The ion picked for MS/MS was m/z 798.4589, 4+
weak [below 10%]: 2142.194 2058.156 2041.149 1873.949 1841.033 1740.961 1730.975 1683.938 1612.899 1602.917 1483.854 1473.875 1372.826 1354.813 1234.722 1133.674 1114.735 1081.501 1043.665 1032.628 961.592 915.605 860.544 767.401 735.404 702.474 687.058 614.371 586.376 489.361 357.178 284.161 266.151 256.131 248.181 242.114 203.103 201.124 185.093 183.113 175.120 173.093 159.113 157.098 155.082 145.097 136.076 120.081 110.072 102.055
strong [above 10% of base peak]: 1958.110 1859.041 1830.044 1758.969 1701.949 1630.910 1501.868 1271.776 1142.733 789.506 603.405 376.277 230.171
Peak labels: 102.06 immonium E, 145.10 int TA-CO, 155.08 int TA-H2O, 157.10 int GV, 173.09 int TA, 183.11 int VT-H2O, 185.09 int TT-H2O, 201.12 int VT, 203.10 int TT, 230.17 tag ion, 357.18 int QVE, 376.28 y1, 489.36 y2, 586.38 y3-NH3, 603.41 y3, 702.47 y4, 789.51 y5, 860.54 y6, 915.61 b4, 961.59 y7, 1032.63 y8, 1043.67 b5, 1114.74 a6, 1133.67 y9, 1142.73 b6, 1234.72 y10, 1271.78 b7, 1354.81 b8-H2O, 1372.83 b8, 1473.88 a9, 1483.85 b9-H2O, 1501.87 b9, 1602.92 a10, 1612.90 b10-H2O, 1630.91 b10, 1683.94 b11-H2O, 1701.95 b11, 1730.98 a12, 1740.96 b12-H2O, 1758.97 b12, 2058.16 b15, 2142.19 b16-NH3
Peptide matches:
* K(tmt)AEK(tmt)QVETEEAGVVTTATASVNLK(tmt)	99%
Calculated monoisotopic mass: 3189.8065 Da
Bond coverage: 19 of 23
From protein: PC4 and SFRS1-interacting protein (PSIP1, O75475)
Position in protein: 152-175
Organism: Homo sapiens
Observed mass: 3189.806 Da

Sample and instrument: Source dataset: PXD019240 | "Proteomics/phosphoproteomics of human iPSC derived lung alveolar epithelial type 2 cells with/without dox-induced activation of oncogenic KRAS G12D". Taxonomy: Homo sapiens. The sample: strain: iPSC line with NKX2-1 GFP and SFTPC tdTomato reporters; material: iPSC-derived alveolar epithelial type 2 cells; genotype: doxycycline-inducible KRAS G12D in AAVS1; extract: whole proteome; tmt mix: doxycycline vs vehicle. Proteins were cut into peptides with trypsin. Measurements were performed with Q Exactive HF-X as the instrument. The peak lists were processed by MaxQuant, which moves fragments of known charge to their 1+ m/z.